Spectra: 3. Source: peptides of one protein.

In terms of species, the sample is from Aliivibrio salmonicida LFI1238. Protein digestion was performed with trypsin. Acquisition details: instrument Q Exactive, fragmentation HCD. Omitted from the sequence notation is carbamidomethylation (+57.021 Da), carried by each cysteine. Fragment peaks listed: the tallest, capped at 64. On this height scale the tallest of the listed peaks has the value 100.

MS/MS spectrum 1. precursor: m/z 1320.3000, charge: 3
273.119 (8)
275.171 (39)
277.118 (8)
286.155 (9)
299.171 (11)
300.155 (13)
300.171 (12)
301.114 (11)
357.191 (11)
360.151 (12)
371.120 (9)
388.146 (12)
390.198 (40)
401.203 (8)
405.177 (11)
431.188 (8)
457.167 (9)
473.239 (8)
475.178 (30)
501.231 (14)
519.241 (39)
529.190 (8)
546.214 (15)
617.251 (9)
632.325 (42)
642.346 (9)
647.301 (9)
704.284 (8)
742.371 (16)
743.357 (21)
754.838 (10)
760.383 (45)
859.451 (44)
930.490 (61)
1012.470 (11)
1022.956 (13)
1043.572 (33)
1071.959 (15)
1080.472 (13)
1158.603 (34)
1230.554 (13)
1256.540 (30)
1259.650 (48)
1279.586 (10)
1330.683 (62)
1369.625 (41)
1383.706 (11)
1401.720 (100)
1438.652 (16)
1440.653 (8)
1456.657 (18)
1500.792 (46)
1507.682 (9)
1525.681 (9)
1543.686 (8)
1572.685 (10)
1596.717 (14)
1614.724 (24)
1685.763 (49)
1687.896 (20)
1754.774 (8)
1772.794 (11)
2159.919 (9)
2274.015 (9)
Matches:
#1 IGFEAEIDHEDLSSAASSNADIWVAATDIAVQLEDAGK 0.98
Ions assigned: 273.119 is internal-SNA | 275.171 is y3 | 277.118 is internal-FE | 286.155 is internal-WV | 299.171 is internal-AVQ | 300.155 is internal-ADI | 300.171 is b3-H2O | 301.114 is internal-NAD | 357.191 is internal-WVA | 360.151 is internal-ASSN | 388.146 is internal-SNAD | 390.198 is y4 | 401.203 is internal-ATDI | 405.177 is internal-GFEA | 501.231 is y5-H2O | 519.241 is y5 | 632.325 is y6 | 647.301 is b6 | 742.371 is b7-H2O | 743.357 is y7-NH3 | 760.383 is b7 | 859.451 is y8 | 930.490 is y9 | 1012.470 is b9 | 1022.956 is b20²⁺ | 1043.572 is y10 | 1071.959 is b21-NH3²⁺ | 1080.472 is b21²⁺ | 1158.603 is y11 | 1256.540 is b11 | 1259.650 is y12 | 1279.586 is b24²⁺ | 1330.683 is y13 | 1369.625 is b12 | 1383.706 is y14-H2O | 1401.720 is y14 | 1438.652 is b13-H2O | 1456.657 is b13 | 1500.792 is y15 | 1525.681 is b14-H2O | 1543.686 is b14 | 1596.717 is b15-H2O | 1614.724 is b15 | 1685.763 is b16 | 1754.774 is b17-H2O | 1772.794 is b17 | 2159.919 is b21

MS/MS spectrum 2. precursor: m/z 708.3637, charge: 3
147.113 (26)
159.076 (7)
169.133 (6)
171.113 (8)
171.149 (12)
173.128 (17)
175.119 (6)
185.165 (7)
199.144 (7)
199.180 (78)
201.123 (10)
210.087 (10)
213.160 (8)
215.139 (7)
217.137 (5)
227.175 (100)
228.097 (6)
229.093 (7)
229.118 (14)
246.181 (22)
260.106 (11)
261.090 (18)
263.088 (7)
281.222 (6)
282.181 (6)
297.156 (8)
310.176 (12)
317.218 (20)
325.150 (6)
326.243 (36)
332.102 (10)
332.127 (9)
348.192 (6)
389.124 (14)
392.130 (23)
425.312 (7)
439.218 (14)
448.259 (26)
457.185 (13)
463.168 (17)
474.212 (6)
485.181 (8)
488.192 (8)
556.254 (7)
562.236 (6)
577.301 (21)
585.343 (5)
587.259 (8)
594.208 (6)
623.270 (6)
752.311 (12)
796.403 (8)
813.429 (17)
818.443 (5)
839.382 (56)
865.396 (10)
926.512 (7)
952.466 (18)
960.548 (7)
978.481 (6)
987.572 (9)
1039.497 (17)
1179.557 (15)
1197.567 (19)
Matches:
#1 ILVVCGNGLGTSLMMEMAVK 0.99
Ions assigned: 147.113 is y1 | 159.076 is internal-GT | 171.113 is internal-GL | 171.149 is internal-VV-CO | 173.128 is internal-SL-CO | 185.165 is internal-LV-CO | 199.144 is internal-VV | 199.180 is a2 | 201.123 is internal-SL | 213.160 is internal-LV | 227.175 is b2 | 229.093 is internal-GNG | 246.181 is y2 | 260.106 is internal-VC | 261.090 is internal-ME | 263.088 is internal-MM | 317.218 is y3 | 326.243 is b3 | 332.102 is internal-CGN | 332.127 is internal-EMA | 389.124 is internal-CGNG | 392.130 is internal-MME | 425.312 is b4 | 448.259 is y4 | 463.168 is internal-MEMA | 577.301 is y5 | 585.343 is b5 | 796.403 is b8-NH3 | 813.429 is b8 | 839.382 is y7 | 926.512 is b9 | 952.466 is y8 | 1039.497 is y9 | 1179.557 is y11-H2O | 1197.567 is y11

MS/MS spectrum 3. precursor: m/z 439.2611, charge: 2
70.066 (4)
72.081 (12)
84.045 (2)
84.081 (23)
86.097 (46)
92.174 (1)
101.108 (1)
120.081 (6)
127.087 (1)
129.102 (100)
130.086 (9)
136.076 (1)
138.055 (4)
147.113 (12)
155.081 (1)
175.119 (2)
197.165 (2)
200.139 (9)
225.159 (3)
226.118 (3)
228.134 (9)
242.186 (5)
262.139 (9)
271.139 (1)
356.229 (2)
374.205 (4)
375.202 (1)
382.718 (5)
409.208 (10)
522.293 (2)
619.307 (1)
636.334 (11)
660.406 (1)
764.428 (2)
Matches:
#1 LKNIFDK 0.99
Ions assigned: 84.081 is K-NH3 immonium | 86.097 is L/I immonium | 101.108 is K immonium | 120.081 is F immonium | 129.102 is y1-H2O | 130.086 is y1-NH3 | 147.113 is y1 | 200.139 is internal-NI-CO | 225.159 is b2-NH3 | 228.134 is internal-NI | 242.186 is b2 | 262.139 is y2 | 356.229 is b3 | 374.205 is y6-NH3²⁺ | 375.202 is internal-NIF | 382.718 is y6²⁺ | 409.208 is y3 | 522.293 is y4 | 619.307 is y5-NH3 | 636.334 is y5 | 764.428 is y6

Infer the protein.
PTS system, lactose/cellobiose specific IIB subunit (VSAL_II0823, B6ES91).

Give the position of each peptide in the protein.
ILVVCGNGLGTSLMMEMAVK (4-23), IGFEAEIDHEDLSSAASSNADIWVAATDIAVQLEDAGK (29-66), LKNIFDK (72-78).

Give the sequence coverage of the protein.
Sequence coverage: 65/89 residues, 73%.